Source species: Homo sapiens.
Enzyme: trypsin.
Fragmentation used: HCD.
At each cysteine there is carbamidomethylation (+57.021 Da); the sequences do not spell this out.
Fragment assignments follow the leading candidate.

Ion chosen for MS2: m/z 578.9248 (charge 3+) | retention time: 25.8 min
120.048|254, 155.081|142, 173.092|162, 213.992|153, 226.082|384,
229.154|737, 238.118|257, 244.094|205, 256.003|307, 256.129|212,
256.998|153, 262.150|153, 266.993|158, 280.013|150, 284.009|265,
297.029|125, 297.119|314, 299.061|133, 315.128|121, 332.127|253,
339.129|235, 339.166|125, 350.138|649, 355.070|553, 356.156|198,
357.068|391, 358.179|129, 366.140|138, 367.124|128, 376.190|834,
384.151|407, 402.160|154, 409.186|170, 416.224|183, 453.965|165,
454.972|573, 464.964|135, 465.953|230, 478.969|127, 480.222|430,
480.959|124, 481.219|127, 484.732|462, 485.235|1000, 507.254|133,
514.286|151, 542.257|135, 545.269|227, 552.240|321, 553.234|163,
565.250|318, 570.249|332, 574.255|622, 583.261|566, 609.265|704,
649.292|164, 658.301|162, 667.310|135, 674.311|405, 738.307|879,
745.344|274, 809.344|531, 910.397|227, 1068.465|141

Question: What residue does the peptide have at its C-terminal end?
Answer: Arginine, R.

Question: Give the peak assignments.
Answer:
* 262.150 = y2 +SR
* 409.186 = y3 +M(ox)
* 480.222 = y4 +A
* 609.265 = y5 +E
* 738.307 = y6 +E
* 809.344 = y7 +A
* 910.397 = y8 +T
* 1068.465 = y10 +GT
* 583.261 = y11(2+) +P
* 244.094 = b2 +EN
* 315.128 = b3 +A
* 402.160 = b4 +S
* 570.249 = b6 +PA
* 667.310 = b7 +P
* 416.224 = y4-CH4SO
* 545.269 = y5-CH4SO
* 674.311 = y6-CH4SO
* 745.344 = y7-CH4SO
* 574.255 = y11-H2O(2+)
* 658.301 = y13-H2O(2+)
* 226.082 = b2-H2O
* 297.119 = b3-H2O
* 384.151 = b4-H2O
* 552.240 = b6-H2O
* 649.292 = b7-H2O
* 542.257 = a6
* 238.118 = int(ASP-H2O)
* 256.129 = int(ASP)

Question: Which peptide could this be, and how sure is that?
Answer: ENASPAPGTTAEEAM(ox)SR, probability 99%